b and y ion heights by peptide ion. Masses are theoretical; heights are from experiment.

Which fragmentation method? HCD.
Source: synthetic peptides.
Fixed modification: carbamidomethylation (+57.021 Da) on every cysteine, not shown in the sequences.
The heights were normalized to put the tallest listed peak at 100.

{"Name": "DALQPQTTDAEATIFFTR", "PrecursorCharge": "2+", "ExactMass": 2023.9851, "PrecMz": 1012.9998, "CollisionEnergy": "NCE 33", "msms": [[175.119, 8, "y(1)"], [187.071, 50, "b(2)"], [276.167, 7, "y(2)"], [300.155, 55, "b(3)"], [423.235, 16, "y(3)"], [428.214, 12, "b(4)"], [570.303, 28, "y(4)"], [683.388, 10, "y(5)"], [750.870, 1, "y(13)^2"], [754.373, 1, "b(7)"], [784.435, 16, "y(6)"], [799.396, 42, "y(14)^2"], [855.472, 35, "y(7)"], [984.515, 24, "y(8)"], [1055.552, 46, "y(9)"], [1170.579, 31, "y(10)"], [1271.627, 37, "y(11)"], [1372.674, 49, "y(12)"], [1500.733, 6, "y(13)"], [1597.786, 100, "y(14)"]]}

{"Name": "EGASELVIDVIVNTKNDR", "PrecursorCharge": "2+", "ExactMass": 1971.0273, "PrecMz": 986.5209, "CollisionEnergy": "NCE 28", "msms": [[175.119, 20, "y(1)"], [290.146, 3, "y(2)"], [345.140, 4, "b(4)"], [404.189, 10, "y(3)"], [474.183, 11, "b(5)"], [532.284, 4, "y(4)"], [587.267, 34, "b(6)"], [633.331, 15, "y(5)"], [686.336, 39, "b(7)"], [693.391, 4, "y(12)^2"], [747.374, 37, "y(6)"], [749.933, 10, "y(13)^2"], [799.420, 21, "b(8)"], [814.454, 5, "y(14)^2"], [846.443, 42, "y(7)"], [857.970, 10, "y(15)^2"], [914.447, 23, "b(9)"], [959.527, 48, "y(8)"], [1013.515, 17, "b(10)"], [1058.595, 34, "y(9)"], [1126.599, 6, "b(11)"], [1173.622, 76, "y(10)"], [1225.667, 4, "b(12)"], [1286.706, 100, "y(11)"], [1385.775, 49, "y(12)"], [1498.859, 5, "y(13)"]]}

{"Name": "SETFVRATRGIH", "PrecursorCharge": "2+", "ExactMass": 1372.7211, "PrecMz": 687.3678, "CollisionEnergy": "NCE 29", "msms": [[156.077, 100, "y(1)"], [217.082, 14, "b(2)"], [269.161, 3, "y(2)"], [318.130, 10, "b(3)"], [326.182, 13, "y(3)"], [405.738, 4, "y(7)^2"], [455.272, 5, "y(8)^2"], [524.780, 17, "b(9)^2"], [528.807, 4, "y(9)^2"], [553.291, 10, "b(10)^2"], [579.331, 79, "y(10)^2"], [583.331, 4, "y(5)"], [609.833, 33, "b(11)^2"], [643.852, 5, "y(11)^2"], [654.368, 16, "y(6)"], [720.367, 8, "b(6)"], [1048.553, 7, "b(9)"], [1218.659, 11, "b(11)"]]}

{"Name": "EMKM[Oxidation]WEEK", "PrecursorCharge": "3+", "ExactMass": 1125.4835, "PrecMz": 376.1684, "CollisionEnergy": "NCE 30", "msms": [[147.113, 100, "y(1)"], [276.155, 51, "y(2)"], [405.198, 41, "y(3)"], [433.707, 15, "y(6)^2"], [499.228, 5, "y(7)^2"], [591.277, 29, "y(4)"], [738.313, 12, "y(5)"]]}

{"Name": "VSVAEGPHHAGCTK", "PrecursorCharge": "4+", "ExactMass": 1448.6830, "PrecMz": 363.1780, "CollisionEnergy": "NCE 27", "msms": [[147.113, 4, "y(1)"], [187.108, 19, "b(2)"], [248.160, 4, "y(2)"], [286.176, 1, "b(3)"], [303.145, 1, "y(8)^3"], [322.152, 1, "y(9)^3"], [337.158, 3, "y(6)^2"], [357.213, 1, "b(4)"], [388.845, 1, "y(11)^3"], [405.687, 10, "y(7)^2"], [408.191, 2, "y(3)"], [454.214, 6, "y(8)^2"], [465.213, 9, "y(4)"], [482.725, 34, "y(9)^2"], [536.250, 11, "y(5)"], [547.246, 14, "y(10)^2"], [582.764, 100, "y(11)^2"], [632.299, 2, "y(12)^2"], [673.309, 12, "y(6)"], [810.368, 3, "y(7)"], [907.420, 1, "y(8)"], [964.442, 3, "y(9)"]]}

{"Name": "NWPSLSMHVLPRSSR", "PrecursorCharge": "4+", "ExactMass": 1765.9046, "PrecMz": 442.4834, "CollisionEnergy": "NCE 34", "msms": [[169.100, 100, "y(4)^3"], [175.119, 25, "y(1)"], [301.130, 8, "b(2)"], [301.672, 2, "y(5)^2"], [317.854, 11, "y(8)^3"], [349.183, 2, "y(3)"], [358.214, 12, "y(6)^2"], [361.534, 4, "y(9)^3"], [390.545, 5, "y(10)^3"], [407.748, 22, "y(7)^2"], [457.250, 16, "y(12)^3"], [476.278, 43, "y(8)^2"], [489.601, 17, "y(13)^3"], [541.798, 23, "y(9)^2"], [585.314, 95, "y(10)^2"], [602.337, 7, "y(5)"], [641.856, 49, "y(11)^2"], [685.372, 100, "y(12)^2"], [715.421, 6, "y(6)"], [733.898, 2, "y(13)^2"], [814.489, 5, "y(7)"]]}

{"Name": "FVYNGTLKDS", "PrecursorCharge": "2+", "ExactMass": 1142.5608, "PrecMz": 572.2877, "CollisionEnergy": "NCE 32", "msms": [[106.050, 19, "y(1)"], [221.077, 6, "y(2)"], [247.144, 43, "b(2)"], [349.172, 25, "y(3)"], [449.219, 3, "y(8)^2"], [462.253, 13, "b(8)^2"], [462.256, 13, "y(4)"], [563.304, 17, "y(5)"], [620.325, 24, "y(6)"], [734.368, 35, "y(7)"], [897.431, 100, "y(8)"], [996.500, 9, "y(9)"]]}

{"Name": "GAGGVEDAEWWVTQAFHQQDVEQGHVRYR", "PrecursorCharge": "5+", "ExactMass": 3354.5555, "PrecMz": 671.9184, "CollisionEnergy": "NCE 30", "msms": [[129.066, 10, "b(2)"], [175.119, 7, "y(1)"], [186.087, 7, "b(3)"], [243.109, 7, "b(4)"], [342.177, 6, "b(5)"], [458.249, 5, "y(7)^2"], [471.220, 3, "b(6)"], [522.770, 3, "y(8)^2"], [551.273, 15, "y(13)^3"], [572.305, 22, "y(9)^2"], [600.296, 12, "y(14)^3"], [623.975, 22, "y(15)^3"], [629.818, 6, "y(10)^2"], [666.661, 19, "y(16)^3"], [693.847, 4, "y(11)^2"], [700.344, 100, "y(17)^3"], [733.367, 68, "y(18)^3"], [757.877, 12, "y(12)^2"], [786.326, 11, "b(9)"], [795.393, 28, "y(19)^3"], [826.406, 16, "y(13)^2"], [857.419, 12, "y(20)^3"], [899.940, 9, "y(14)^2"], [900.434, 15, "y(21)^3"], [915.491, 6, "y(7)"], [935.459, 16, "y(15)^2"], [972.406, 9, "b(10)"], [999.488, 6, "y(16)^2"], [1050.012, 10, "y(17)^2"], [1143.602, 6, "y(9)"], [1158.485, 5, "b(11)"]]}

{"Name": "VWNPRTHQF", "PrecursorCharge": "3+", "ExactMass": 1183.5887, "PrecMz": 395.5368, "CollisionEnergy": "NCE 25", "msms": [[166.086, 17, "y(1)"], [286.155, 7, "b(2)"], [294.145, 6, "y(2)"], [393.206, 14, "y(6)^2"], [446.233, 3, "b(7)^2"], [450.228, 43, "y(7)^2"], [543.267, 100, "y(8)^2"], [785.405, 28, "y(6)"], [891.458, 2, "b(7)"], [899.448, 5, "y(7)"]]}

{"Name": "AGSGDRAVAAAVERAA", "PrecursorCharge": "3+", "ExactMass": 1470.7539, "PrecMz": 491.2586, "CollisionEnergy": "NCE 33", "msms": [[129.066, 21, "b(2)"], [161.092, 11, "y(2)"], [216.098, 7, "b(3)"], [308.674, 6, "y(6)^2"], [446.236, 7, "y(4)"], [542.815, 10, "y(11)^2"], [545.304, 5, "y(5)"], [600.328, 6, "y(12)^2"], [615.284, 11, "b(7)"], [616.341, 55, "y(6)"], [628.839, 35, "y(13)^2"], [656.342, 8, "b(14)^2"], [672.355, 80, "y(14)^2"], [687.378, 58, "y(7)"], [691.860, 21, "b(15)^2"], [700.866, 100, "y(15)^2"], [714.353, 20, "b(8)"], [758.416, 42, "y(8)"], [785.390, 23, "b(9)"], [856.427, 17, "b(10)"]]}

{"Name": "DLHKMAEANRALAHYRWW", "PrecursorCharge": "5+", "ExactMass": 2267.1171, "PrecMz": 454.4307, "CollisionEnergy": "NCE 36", "msms": [[205.097, 22, "y(1)"], [229.118, 7, "b(2)"], [366.177, 23, "b(3)"], [391.176, 10, "y(2)"], [420.225, 8, "y(9)^3"], [424.204, 27, "y(5)^2"], [459.722, 9, "y(6)^2"], [481.918, 7, "y(11)^3"], [494.272, 7, "b(4)"], [524.932, 7, "y(12)^3"], [547.278, 29, "y(3)"], [548.611, 7, "y(13)^3"], [592.291, 6, "y(14)^3"], [619.309, 13, "b(11)^2"], [629.833, 11, "y(9)^2"], [696.350, 8, "b(6)"], [710.341, 100, "y(4)"], [722.373, 33, "y(11)^2"], [786.895, 24, "y(12)^2"], [822.413, 41, "y(13)^2"], [847.400, 22, "y(5)"], [887.933, 17, "y(14)^2"], [918.437, 13, "y(6)"]]}

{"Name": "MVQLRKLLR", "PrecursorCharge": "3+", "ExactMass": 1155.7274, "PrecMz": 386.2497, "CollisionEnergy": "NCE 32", "msms": [[175.119, 24, "y(1)"], [231.116, 3, "b(2)"], [265.195, 1, "y(4)^2"], [288.203, 4, "y(2)"], [343.245, 3, "y(5)^2"], [359.175, 1, "b(3)"], [399.787, 14, "y(6)^2"], [401.287, 4, "y(3)"], [463.817, 81, "y(7)^2"], [472.259, 1, "b(4)"], [513.351, 100, "y(8)^2"], [529.382, 7, "y(4)"], [685.483, 1, "y(5)"], [798.567, 1, "y(6)"]]}

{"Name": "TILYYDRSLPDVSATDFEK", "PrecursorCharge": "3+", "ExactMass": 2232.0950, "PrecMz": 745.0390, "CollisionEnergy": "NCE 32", "msms": [[147.113, 21, "y(1)"], [215.139, 100, "b(2)"], [276.155, 16, "y(2)"], [328.223, 19, "b(3)"], [423.224, 31, "y(3)"], [538.251, 7, "y(4)"], [554.761, 7, "y(10)^2"], [639.298, 20, "y(5)"], [710.336, 18, "y(6)"], [732.870, 7, "y(13)^2"], [790.384, 5, "y(14)^2"], [797.368, 44, "y(7)"], [871.915, 28, "y(15)^2"], [896.436, 22, "y(8)"], [953.447, 52, "y(16)^2"], [1009.989, 94, "y(17)^2"], [1011.463, 32, "y(9)"], [1012.510, 17, "b(8)"], [1108.516, 29, "y(10)"], [1125.594, 20, "b(9)"]]}